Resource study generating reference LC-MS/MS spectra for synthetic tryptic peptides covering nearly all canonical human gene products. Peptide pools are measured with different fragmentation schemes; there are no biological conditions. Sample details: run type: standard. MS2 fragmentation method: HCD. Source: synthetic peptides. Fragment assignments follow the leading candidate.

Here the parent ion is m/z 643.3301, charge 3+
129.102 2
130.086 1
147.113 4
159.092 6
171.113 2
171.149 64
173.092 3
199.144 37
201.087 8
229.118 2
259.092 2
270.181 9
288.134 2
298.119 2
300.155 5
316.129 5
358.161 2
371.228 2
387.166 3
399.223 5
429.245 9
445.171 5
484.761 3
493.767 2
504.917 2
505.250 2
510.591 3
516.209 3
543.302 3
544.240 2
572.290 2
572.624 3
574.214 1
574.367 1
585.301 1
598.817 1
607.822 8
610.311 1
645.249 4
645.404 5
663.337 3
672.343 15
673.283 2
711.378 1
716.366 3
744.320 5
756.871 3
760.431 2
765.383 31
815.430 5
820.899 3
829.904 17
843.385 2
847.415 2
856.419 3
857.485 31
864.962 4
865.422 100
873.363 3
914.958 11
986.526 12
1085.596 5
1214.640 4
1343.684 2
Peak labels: y1 +K = 147.11, y5 = 574.37, y6 +A = 645.40, y7 +D = 760.43, y8 +P = 857.49, y8²⁺ = 429.25, y9 +E = 986.53, y9²⁺ = 493.77, y10 +V = 1085.60, y10²⁺ = 543.30, y11 +E = 1214.64, y11²⁺ = 607.82, y12 +E = 1343.68, y12²⁺ = 672.34, y13²⁺ +W = 765.38, y14²⁺ +E = 829.90, y15²⁺ +A = 865.42, y16²⁺ +V = 914.96, y16³⁺ = 610.31, b2 +VV = 199.14, b3 +A = 270.18, b4 +E = 399.22, b5 +W = 585.30, b7 +EE = 843.39, y1-H2O = 129.10, y1-NH3 = 130.09, y9-H2O²⁺ = 484.76, y11-H2O²⁺ = 598.82, y12-H2O²⁺ = 663.34, y13-NH3²⁺ = 756.87, y14-H2O²⁺ = 820.90, y15-H2O²⁺ = 856.42, a2 = 171.15, a4 = 371.23, int VA = 171.11, int AT = 173.09, int AE = 201.09, int EV = 229.12, int EE = 259.09, int EW-CO = 288.13, int EW-H2O = 298.12, int VAE = 300.16, int EW = 316.13, int EEV = 358.16, int AEW = 387.17, int EWE = 445.17, int AEWE = 516.21, int WEEV = 544.24, int EWEE = 574.21, Imm-W = 159.09
What it could be:
1. VVAEWEEVEPDATRAVK, 99%
PTMs: none; Formula: C85H134N22O29; Share of listed intensity explained: 92%; Cleavages seen: 13 of 16; Observed mass: 1926.968 Da